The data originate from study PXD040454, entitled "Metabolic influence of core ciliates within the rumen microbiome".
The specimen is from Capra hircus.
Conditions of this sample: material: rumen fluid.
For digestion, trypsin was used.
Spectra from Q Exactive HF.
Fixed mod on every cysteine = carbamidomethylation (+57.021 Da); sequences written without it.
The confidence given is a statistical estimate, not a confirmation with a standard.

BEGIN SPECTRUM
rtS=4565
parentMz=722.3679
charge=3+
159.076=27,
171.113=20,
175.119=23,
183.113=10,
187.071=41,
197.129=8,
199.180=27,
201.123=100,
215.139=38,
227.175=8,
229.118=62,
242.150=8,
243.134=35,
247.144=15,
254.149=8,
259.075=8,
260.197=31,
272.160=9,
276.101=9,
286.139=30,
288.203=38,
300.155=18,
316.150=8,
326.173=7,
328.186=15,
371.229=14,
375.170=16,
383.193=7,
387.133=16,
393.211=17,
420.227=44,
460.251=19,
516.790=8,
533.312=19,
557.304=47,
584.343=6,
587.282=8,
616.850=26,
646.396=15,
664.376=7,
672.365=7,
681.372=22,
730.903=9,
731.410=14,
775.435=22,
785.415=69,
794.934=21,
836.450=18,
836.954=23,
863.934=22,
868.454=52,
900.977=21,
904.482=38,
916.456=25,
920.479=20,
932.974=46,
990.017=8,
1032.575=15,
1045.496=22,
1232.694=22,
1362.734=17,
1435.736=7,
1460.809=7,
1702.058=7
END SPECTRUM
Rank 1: ADLEM[Oxidation]QVESLKEELICLK at M+1, probability 99%
Molecular formula: C92H158N22O33S2
Taxon: Capra hircus
Observed mass: 2164.082 Da (M+1 peak)
Order not shown by the fragments: A1-D2, S9-L10, L17-K18
Fragment ions: y14 2+ = 868.454, y15 2+ = 932.974, y3 = 420.227, b2 = 187.071, y7 = 904.482, y2 = 260.197, a2 = 159.076, y10 2+ = 616.850, y14-CH4SO 2+ isotope = 836.954, y11 2+ = 681.372, y10 = 1232.694, y6 = 775.435, b15-H2O 2+ = 863.934, y13 2+ = 794.934, y15-CH4SO 2+ = 900.977, y4 = 533.312, b3 = 300.155, y14-CH4SO 2+ = 836.450, internal-M[Oxidation]QV = 375.170, y8 = 1032.575, y5 = 646.396, y12 2+ isotope = 731.410, internal-LKE = 371.229, a3 = 272.160, y12 2+ = 730.903, y8 2+ = 516.790, internal-VES = 316.150, y12 = 1460.809, y11-H2O 2+ = 672.365